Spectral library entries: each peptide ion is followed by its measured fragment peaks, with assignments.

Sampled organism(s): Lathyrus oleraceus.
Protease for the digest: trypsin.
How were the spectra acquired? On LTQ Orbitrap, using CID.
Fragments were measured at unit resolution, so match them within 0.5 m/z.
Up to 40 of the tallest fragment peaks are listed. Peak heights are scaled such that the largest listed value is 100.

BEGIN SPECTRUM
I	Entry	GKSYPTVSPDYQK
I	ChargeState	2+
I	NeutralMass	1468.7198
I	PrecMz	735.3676
1. pico 1034.48 intens. 100.0 y9
2. pico 1035.47 intens. 40.2 y9 iso1
3. pico 1032.47 intens. 24.5 b10
4. pico 1284.50 intens. 24.4 y11
5. pico 438.25 intens. 21.0 y3
6. pico 650.28 intens. 18.1 y5
7. pico 436.24 intens. 18.1 b4
8. pico 1197.54 intens. 15.7 y10
9. pico 1033.57 intens. 14.8 b10 iso1
10. pico 726.52 intens. 14.7 precursor-H2O++
11. pico 1285.59 intens. 13.3 y11 iso1
12. pico 715.33 intens. 10.0 b7-H2O
13. pico 709.24 intens. 9.5
14. pico 517.94 intens. 9.0 y9++
15. pico 1198.50 intens. 8.9 y10 iso1
16. pico 717.62 intens. 8.3
17. pico 1323.51 intens. 7.2 b12
18. pico 820.34 intens. 7.0 b8
19. pico 937.38 intens. 6.8 y8
20. pico 1016.53 intens. 6.2 y9-H2O
21. pico 716.40 intens. 5.9
22. pico 836.37 intens. 5.6 y7
23. pico 599.52 intens. 5.4 y10++
24. pico 709.92 intens. 4.9
25. pico 1324.52 intens. 4.6 b12 iso1
26. pico 418.24 intens. 4.3 b4-H2O
27. pico 719.42 intens. 4.3 y6-H2O
28. pico 698.32 intens. 4.0
29. pico 255.20 intens. 3.9 b3-H2O
30. pico 1266.48 intens. 3.9 y11-H2O
31. pico 349.20 intens. 3.8
32. pico 1195.55 intens. 3.6 b11
33. pico 437.24 intens. 3.6 b4 iso1
34. pico 683.53 intens. 3.6
35. pico 439.28 intens. 3.5 y3 iso1
36. pico 1017.48 intens. 3.5
37. pico 697.33 intens. 3.4
38. pico 651.33 intens. 3.4 y5 iso1
39. pico 400.22 intens. 3.2
40. pico 802.35 intens. 3.2 b8-H2O
END SPECTRUM
Confidence: 0.99

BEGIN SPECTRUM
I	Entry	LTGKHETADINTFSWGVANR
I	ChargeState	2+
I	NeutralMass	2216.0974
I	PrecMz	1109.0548
1. pico 1091.31 intens. 100.0
2. pico 1264.62 intens. 93.6 y11
3. pico 1092.18 intens. 73.5
4. pico 1265.57 intens. 55.2 y11 iso1
5. pico 953.44 intens. 54.1 b9
6. pico 909.65 intens. 53.9 y16++
7. pico 1151.53 intens. 48.7 y10
8. pico 1551.65 intens. 42.8 y14
9. pico 789.41 intens. 37.9 y7
10. pico 1379.61 intens. 37.4 y12
11. pico 1817.79 intens. 34.4 y16
12. pico 1552.68 intens. 33.9 y14 iso1
13. pico 1680.70 intens. 29.8 y15
14. pico 900.74 intens. 27.0
15. pico 936.47 intens. 26.3 y8
16. pico 1002.26 intens. 26.3 y18++
17. pico 1450.60 intens. 25.9 y13
18. pico 1818.76 intens. 25.0 y16 iso1
19. pico 935.40 intens. 24.8 b9-H2O
20. pico 1152.53 intens. 22.9 y10 iso1
21. pico 1037.45 intens. 22.2 y9
22. pico 1066.55 intens. 22.1 b10
23. pico 1380.56 intens. 21.7 y12 iso1
24. pico 1681.69 intens. 21.3 y15 iso1
25. pico 1083.15 intens. 20.0
26. pico 954.45 intens. 19.7 b9 iso1
27. pico 1451.62 intens. 18.8 y13 iso1
28. pico 519.31 intens. 18.6 b5-H2O
29. pico 702.38 intens. 16.7 y6
30. pico 1035.93 intens. 16.7
31. pico 1263.98 intens. 16.6
32. pico 516.30 intens. 16.0 y5
33. pico 1428.61 intens. 15.5 b13
34. pico 1069.73 intens. 15.2
35. pico 838.40 intens. 15.1 b8
36. pico 1082.37 intens. 14.2
37. pico 1067.52 intens. 13.8 b10 iso1
38. pico 790.39 intens. 13.0 y7 iso1
39. pico 666.34 intens. 12.0 b6
40. pico 1057.74 intens. 11.4
END SPECTRUM
Confidence: 0.99